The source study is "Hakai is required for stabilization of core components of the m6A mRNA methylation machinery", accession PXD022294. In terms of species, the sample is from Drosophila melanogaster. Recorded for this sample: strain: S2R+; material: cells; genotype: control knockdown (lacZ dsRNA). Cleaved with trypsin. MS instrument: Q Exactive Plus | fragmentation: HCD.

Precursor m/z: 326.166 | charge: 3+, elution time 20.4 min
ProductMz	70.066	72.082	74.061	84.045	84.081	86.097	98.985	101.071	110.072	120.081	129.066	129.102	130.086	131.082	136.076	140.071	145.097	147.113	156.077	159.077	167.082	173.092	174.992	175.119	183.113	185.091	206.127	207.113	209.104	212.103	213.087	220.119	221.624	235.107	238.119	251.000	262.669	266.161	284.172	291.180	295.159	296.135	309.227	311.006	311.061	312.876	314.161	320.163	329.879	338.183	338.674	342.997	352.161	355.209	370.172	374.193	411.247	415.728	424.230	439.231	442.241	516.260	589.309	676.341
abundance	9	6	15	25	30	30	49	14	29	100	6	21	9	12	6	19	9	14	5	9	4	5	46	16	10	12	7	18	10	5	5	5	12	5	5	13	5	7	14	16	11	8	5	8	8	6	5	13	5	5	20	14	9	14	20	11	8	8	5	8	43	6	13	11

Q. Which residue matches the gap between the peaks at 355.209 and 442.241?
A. With a residue mass of 87.032, serine (S) matches the gap of 87.032.

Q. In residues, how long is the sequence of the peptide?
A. 9 residues in total.

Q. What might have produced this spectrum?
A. {"QTASFSAHK": "99%"}

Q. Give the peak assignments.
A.
* 147.113 = y1+
* 74.061 = y1++
* 284.172 = y2+
* 355.209 = y3+
* 442.241 = y4+
* 221.624 = y4++
* 589.309 = y5+
* 295.159 = y5++
* 676.341 = y6+
* 338.674 = y6++
* 374.193 = y7++
* 129.102 = y1-H2O+
* 130.086 = y1-NH3+
* 266.161 = y2-H2O+
* 338.183 = y3-NH3+
* 424.230 = y4-H2O+
* 212.103 = b2-H2O+
* 213.087 = b2-NH3+
* 370.172 = b4-H2O+
* 101.071 = a1+
* 320.163 = precursor-H2O+++
* 131.082 = internal AS-CO
* 145.097 = internal TA-CO
* 159.077 = internal AS
* 173.092 = internal TA
* 207.113 = internal SF-CO
* 209.104 = internal AH
* 235.107 = internal SF
* 296.135 = internal SAH
* 84.045 = immonium Q-NH3
* 84.081 = immonium K-NH3
* 110.072 = immonium H
* 120.081 = immonium F

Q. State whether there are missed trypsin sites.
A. No.

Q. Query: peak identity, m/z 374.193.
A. The identity of the m/z 374.193 peak is y7++: the last 7 residues (ASFSAHK), charge 2+.

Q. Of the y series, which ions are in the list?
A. y1, y2, y3, y4, y5, y6 and y7.